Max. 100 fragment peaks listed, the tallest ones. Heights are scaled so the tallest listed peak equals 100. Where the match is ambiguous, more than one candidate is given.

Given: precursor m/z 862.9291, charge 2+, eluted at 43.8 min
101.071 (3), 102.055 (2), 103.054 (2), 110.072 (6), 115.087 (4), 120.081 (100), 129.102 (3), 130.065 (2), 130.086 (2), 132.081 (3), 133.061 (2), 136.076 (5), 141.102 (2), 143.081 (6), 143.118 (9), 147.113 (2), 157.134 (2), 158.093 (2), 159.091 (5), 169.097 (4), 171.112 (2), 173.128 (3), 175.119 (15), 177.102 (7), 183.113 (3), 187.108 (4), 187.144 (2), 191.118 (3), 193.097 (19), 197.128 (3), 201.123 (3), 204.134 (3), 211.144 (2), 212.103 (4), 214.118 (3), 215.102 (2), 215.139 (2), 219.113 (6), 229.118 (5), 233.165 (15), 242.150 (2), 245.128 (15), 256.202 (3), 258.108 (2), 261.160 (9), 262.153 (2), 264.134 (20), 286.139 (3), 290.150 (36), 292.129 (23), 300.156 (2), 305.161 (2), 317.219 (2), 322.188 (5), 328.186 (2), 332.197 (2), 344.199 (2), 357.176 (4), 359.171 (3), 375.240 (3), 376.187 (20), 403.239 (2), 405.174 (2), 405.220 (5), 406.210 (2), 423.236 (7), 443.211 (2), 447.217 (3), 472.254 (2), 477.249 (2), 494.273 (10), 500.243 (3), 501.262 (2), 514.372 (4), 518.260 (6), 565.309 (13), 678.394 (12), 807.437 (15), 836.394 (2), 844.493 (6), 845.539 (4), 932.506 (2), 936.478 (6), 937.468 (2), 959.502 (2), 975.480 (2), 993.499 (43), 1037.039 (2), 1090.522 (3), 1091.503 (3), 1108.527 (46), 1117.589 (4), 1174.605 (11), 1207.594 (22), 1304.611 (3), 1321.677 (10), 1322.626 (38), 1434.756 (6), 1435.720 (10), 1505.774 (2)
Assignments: 175.119 -> y1 +R | 322.188 -> y2 +F | 423.236 -> y3 +T | 494.273 -> y4 +A | 565.309 -> y5 +A | 678.394 -> y6 +L | 807.437 -> y7 +E | 936.478 -> y8 +E | 993.499 -> y9 +G | 1108.527 -> y10 +D | 1207.594 -> y11 +V | 1322.626 -> y12 +D | 143.081 -> b2 +AA | 290.150 -> b3 +F | 403.239 -> b4 +L | 518.260 -> b5 +D | 158.093 -> y1-NH3 | 305.161 -> y2-NH3 | 405.220 -> y3-H2O | 406.210 -> y3-NH3 | 477.249 -> y4-NH3 | 975.480 -> y9-H2O | 1090.522 -> y10-H2O | 1091.503 -> y10-NH3 | 1304.611 -> y12-H2O | 115.087 -> a2 | 262.153 -> a3 | 375.240 -> a4 | 187.108 -> int(DV-CO) | 191.118 -> int(AF-CO) | 201.123 -> int(LD-CO) | 215.102 -> int(DV) | 219.113 -> int(AF) | 229.118 -> int(LD) | 233.165 -> int(FL-CO) | 261.160 -> int(FL) | 328.186 -> int(LDV) | 332.197 -> int(AFL) | 376.187 -> int(FLD) | 443.211 -> int(LDVD) | 102.055 -> imm E | 120.081 -> imm F
Peptide matches:
- AAFLDVDGEELAATFR | 0.99
Modifications: none; Formula: C77H117N19O26; Monoisotopic mass: 1723.8417 Da; Mass error: +1.1 ppm; Backbone bonds with an ion: 14 of 15; Residues the ladder does not order: none

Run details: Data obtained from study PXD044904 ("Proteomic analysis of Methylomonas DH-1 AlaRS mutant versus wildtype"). Derived from Methylomonas sp. The study asks why a single-point mutation (L219M) in alanyl-tRNA synthetase raises lactate tolerance in the methanotroph Methylomonas sp. DH-1. Whole-cell proteomes of strains carrying wild-type AlaRS or AlaRS L219M were compared under normal growth and lactate stress. Sample conditions: strain: DH-1; material: cells; medium: nitrate mineral salts medium with 20% methane. The enzyme used for digestion was trypsin. How were the spectra acquired? On Q Exactive Plus, using HCD.